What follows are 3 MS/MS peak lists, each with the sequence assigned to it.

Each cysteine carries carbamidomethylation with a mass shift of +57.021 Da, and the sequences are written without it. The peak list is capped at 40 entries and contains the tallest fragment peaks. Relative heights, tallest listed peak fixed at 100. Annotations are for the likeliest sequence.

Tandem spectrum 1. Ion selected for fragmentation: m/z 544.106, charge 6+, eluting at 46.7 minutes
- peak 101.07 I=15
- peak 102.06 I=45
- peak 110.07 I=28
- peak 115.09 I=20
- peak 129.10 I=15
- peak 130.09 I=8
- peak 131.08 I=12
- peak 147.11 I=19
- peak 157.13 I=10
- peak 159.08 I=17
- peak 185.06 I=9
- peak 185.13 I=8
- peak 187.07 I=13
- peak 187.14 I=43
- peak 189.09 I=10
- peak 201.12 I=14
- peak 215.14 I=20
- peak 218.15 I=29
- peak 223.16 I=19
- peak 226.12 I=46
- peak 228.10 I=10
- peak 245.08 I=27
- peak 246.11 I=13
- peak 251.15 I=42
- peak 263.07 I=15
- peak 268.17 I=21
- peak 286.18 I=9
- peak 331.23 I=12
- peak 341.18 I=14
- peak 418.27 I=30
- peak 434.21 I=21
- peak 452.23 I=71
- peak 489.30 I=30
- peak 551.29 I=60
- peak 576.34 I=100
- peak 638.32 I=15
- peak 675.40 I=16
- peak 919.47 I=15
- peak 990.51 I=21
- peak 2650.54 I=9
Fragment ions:
y1	147.11
y2	218.15
y3	331.23
y4	418.27
y5	489.30
y6	576.34
y7	675.40
y9	919.47
y10	990.51
b2	251.15
b4	452.23
b5	551.29
b6	638.32
y1-18	129.10
y1-17	130.09
y2-17	201.12
b4-18	434.21
a2	223.16
int. TG-28	131.08
int. LA-28	157.13
int. TG	159.08
int. LA	185.13
int. AD	187.07
int. TL-28	187.14
int. ST	189.09
int. TL	215.14
int. PQ	226.12
int. STG-18	228.10
int. DE	245.08
int. STG	246.11
int. DM[Oxidation]	263.07
int. LAT-18	268.17
int. LAT	286.18
immonium Q	101.07
immonium E	102.06
immonium H	110.07
Peptide candidates: {"HLSNVSSTGSIDM[Oxidation]VDSPQLATLADEVSASLAK": "90%"}
Molecular formula: C136H227N37O53S; Source protein: Microtubule-associated protein tau (MAPT, P10636); Residues: 724-755; Measured neutral mass: 3258.592 Da

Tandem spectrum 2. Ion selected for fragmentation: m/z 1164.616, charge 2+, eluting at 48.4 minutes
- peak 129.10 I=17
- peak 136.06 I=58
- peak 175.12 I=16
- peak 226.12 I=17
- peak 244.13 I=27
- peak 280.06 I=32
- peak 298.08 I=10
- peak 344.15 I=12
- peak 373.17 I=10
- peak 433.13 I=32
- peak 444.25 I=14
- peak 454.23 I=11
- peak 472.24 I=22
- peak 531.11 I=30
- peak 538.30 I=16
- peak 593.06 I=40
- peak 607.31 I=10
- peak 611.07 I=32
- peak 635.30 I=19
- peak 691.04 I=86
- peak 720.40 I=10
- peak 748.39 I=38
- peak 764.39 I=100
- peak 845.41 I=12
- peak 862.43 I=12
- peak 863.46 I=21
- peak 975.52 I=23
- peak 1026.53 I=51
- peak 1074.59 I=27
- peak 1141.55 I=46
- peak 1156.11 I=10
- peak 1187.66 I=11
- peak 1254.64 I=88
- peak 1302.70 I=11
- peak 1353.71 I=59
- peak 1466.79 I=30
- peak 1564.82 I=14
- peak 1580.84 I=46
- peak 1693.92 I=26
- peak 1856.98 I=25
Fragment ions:
y1	175.12
y4	538.30
y6	764.39
y7	863.46
y8	1026.53
y9	1141.55
y10	1254.64
y11	1353.71
y12	1466.79
y13	1580.84
y14	1693.92
y15	1856.98
b2	244.13
b3	373.17
b4	472.24
b5	635.30
b6	748.39
b7	862.43
b8	975.52
b9	1074.59
b10	1187.66
b11	1302.70
b13	1564.82
b2-18	226.12
b4-18	454.23
b7-17	845.41
a4	444.25
a5	607.31
a6	720.40
int. DEV	344.15
Peptide candidates: {"KDEVYLNLVLDYVPETVYR": "99%"}
Molecular formula: C108H166N24O33; Source protein: Glycogen synthase kinase-3 beta (GSK3B, P49841); Residues: 123-141; Measured neutral mass: 2327.217 Da

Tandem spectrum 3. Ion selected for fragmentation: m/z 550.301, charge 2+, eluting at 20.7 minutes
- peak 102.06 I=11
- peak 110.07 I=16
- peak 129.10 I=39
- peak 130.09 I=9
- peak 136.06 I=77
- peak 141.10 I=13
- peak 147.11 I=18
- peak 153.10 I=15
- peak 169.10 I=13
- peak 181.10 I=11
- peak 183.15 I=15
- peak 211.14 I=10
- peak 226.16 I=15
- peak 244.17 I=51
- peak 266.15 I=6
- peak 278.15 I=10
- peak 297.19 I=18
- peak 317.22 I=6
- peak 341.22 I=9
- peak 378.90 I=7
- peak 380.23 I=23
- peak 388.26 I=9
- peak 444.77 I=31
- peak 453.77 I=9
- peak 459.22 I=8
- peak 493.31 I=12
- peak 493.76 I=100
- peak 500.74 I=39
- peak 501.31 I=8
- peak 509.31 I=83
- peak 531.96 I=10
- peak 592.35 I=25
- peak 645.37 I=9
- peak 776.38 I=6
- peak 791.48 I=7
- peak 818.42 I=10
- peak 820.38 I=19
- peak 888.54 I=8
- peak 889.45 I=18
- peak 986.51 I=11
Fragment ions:
y1	147.11
y2	244.17
y5	509.31
y7	818.42
y8	889.45
y9	986.51
y9^2	493.76
b2	211.14
y1-18	129.10
y1-17	130.09
y2-18	226.16
y3-18	297.19
y6-98	592.35
y8-98	791.48
y9-98^2	444.77
b5-98	493.31
a2	183.15
prec-98^2	501.31
int. PA-28	141.10
int. PA	169.10
int. PPA	266.15
Peptide candidates: {"IPAKT[Phospho]PPAPK": "99%"}
Molecular formula: C48H83N12O15P; Source protein: Microtubule-associated protein tau (MAPT, P10636); Residues: 488-497; Measured neutral mass: 1098.587 Da

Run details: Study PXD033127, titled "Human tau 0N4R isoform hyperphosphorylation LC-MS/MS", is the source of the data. Sample species: Homo sapiens. Sample details: material: recombinant tau 0N4R protein; genotype: wild type tau; treatment: PKA then GSK-3beta phosphorylation. The proteins had been digested by trypsin. The instrument in this experiment was Q Exactive.